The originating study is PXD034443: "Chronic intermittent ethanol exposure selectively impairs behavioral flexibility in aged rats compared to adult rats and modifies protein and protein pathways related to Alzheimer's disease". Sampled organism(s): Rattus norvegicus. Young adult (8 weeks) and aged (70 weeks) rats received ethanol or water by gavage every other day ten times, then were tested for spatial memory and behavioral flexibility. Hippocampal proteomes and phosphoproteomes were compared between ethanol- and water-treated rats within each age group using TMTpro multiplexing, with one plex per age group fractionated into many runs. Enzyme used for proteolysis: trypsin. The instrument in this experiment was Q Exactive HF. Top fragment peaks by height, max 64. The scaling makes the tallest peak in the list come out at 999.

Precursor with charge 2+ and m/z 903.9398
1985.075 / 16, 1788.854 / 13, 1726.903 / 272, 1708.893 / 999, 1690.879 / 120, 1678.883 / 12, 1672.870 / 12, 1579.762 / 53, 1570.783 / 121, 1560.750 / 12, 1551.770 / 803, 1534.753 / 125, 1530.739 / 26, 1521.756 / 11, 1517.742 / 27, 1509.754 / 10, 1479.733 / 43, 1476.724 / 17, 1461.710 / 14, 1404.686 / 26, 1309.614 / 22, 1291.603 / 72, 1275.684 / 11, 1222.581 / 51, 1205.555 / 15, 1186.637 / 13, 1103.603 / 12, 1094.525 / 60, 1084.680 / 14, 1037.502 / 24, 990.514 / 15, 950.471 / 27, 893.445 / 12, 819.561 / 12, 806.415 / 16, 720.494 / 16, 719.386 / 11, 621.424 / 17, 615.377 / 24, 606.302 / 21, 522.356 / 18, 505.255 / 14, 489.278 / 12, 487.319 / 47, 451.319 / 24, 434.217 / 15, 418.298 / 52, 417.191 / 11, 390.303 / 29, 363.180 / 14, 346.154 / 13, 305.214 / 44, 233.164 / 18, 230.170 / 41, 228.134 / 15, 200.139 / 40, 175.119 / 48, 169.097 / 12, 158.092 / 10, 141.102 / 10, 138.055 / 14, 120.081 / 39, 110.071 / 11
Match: (+304.21)-LS(+79.97)QGSGSSITAAGMR
Probability: 0.99
Close rivals: none found
Mods: a TMTpro tag on the N-terminus and phosphorylation on S2; Molecular formula: C64[13C]7H125N20[15N]2O28PS; Calculated monoisotopic mass: 1805.8668 Da; Share of listed intensity explained: 18%; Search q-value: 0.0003; Stretches of unproven order: G13-M14
Identified fragments:
ion	m/z
y14-H3PO4	1291.603
y12	1094.525
b1	418.298
y13	1222.581
y1	175.119
b2-H3PO4	487.319
tag ion	305.214
a1	390.303
y10	950.471
b3-H3PO4	615.377
y11	1037.502
y6	606.302
y8	806.415
b8-H3PO4	990.514
y13-NH3	1205.555
y4	434.217
y5	505.255
y3	363.180
y3-NH3	346.154
b9-H3PO4	1103.603
y9	893.445
b11-H3PO4	1275.684
y4-NH3	417.191
y7	719.386
y1-NH3	158.092